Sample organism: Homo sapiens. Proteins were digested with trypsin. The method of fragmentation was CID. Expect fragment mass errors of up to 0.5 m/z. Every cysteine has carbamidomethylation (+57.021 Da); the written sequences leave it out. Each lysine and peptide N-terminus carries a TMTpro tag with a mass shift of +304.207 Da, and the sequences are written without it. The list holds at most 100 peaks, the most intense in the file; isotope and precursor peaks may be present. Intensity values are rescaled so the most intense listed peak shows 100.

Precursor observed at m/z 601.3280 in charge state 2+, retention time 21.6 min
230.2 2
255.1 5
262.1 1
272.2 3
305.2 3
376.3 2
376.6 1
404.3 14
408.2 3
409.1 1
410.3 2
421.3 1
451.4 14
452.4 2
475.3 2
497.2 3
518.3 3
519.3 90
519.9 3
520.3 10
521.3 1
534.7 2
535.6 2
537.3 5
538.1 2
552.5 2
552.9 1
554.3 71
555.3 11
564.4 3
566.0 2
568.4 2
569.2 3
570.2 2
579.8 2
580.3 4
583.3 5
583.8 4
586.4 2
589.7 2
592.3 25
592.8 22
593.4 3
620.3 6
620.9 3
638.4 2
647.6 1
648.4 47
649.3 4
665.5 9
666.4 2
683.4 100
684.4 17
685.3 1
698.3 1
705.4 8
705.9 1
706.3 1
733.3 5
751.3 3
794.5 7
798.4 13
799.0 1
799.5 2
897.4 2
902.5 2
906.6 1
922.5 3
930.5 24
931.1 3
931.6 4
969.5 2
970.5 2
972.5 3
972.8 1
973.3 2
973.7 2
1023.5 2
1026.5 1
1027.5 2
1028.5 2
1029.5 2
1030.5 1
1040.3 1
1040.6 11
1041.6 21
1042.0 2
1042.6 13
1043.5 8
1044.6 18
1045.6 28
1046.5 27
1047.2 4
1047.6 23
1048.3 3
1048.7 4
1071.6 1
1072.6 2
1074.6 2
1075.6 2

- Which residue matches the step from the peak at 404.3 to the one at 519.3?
  For a gap of 115.0, the match is aspartate (D), with residue mass 115.0.

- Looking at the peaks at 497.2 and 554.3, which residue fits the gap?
  The gap equals 57.1 and corresponds to glycine (G), which has a residue mass of 57.0.

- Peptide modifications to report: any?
  Nope.

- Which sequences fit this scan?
  #1 VDEGPQPR, probability 99%

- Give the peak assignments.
  255.1,y2-NH3
272.2,y2
376.3,a1
404.3,b1
497.2,y4
519.3,b2
537.3,y5-NH3
554.3,y5
555.3,y5 isotope
592.3,prec-H2O(2+)
620.3,a3
648.4,b3
649.3,b3 isotope
665.5,y6-H2O
683.4,y6
684.4,y6 isotope
705.4,b4
798.4,y7
930.5,b6

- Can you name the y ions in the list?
  y2, y4, y5, y6 and y7.

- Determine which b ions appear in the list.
  b1, b2, b3, b4 and b6.

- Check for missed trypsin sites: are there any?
  The peptide contains none.